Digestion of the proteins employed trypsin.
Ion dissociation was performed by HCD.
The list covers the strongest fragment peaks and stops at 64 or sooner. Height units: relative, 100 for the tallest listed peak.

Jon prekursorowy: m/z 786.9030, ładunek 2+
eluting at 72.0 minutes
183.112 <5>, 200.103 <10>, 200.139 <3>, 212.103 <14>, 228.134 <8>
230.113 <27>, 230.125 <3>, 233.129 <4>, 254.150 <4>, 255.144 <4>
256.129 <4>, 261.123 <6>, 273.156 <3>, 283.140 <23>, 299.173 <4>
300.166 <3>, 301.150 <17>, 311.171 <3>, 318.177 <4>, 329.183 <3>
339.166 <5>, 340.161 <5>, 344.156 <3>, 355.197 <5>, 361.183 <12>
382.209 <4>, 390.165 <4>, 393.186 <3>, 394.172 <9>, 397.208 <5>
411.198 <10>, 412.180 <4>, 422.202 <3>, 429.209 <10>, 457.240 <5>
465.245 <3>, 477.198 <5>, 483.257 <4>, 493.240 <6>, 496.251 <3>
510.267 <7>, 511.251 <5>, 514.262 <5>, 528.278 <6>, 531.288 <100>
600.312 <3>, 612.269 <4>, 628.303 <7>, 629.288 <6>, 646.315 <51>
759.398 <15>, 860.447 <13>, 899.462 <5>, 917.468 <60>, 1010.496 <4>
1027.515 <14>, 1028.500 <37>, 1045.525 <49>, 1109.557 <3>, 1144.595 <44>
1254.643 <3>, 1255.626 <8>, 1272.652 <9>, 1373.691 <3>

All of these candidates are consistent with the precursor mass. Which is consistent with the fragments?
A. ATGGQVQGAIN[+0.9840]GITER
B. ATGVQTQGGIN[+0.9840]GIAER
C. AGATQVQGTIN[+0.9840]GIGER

AGATQVQGTIN[+0.9840]GIGER (C). The counts of b and y ions that match are 2 for A, 4 for B and 14 for C.

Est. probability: 0.99
Assigned peaks: b3 (200.103); internal-QV-CO (200.139); internal-TQ-H2O (212.103); internal-QV (228.134); internal-TQ (230.113); a4 (273.156); b4-H2O (283.140); b4 (301.150); internal-TQV-H2O (311.171); internal-TQV (329.183); y3-NH3 (344.156); y3 (361.183); b5-H2O (411.198); b5-NH3 (412.180); b5 (429.209); y4-NH3 (457.240); b6-H2O (510.267); b6-NH3 (511.251); y5-NH3 (514.262); b6 (528.278); y5 (531.288); y6-H2O (628.303); y6-NH3 (629.288); y6 (646.315); y7 (759.398); y8 (860.447); y9-H2O (899.462); y9 (917.468); y10-H2O (1027.515); y10-NH3 (1028.500); y10 (1045.525); y11 (1144.595); y12-H2O (1254.643); y12-NH3 (1255.626); y12 (1272.652); y13 (1373.691)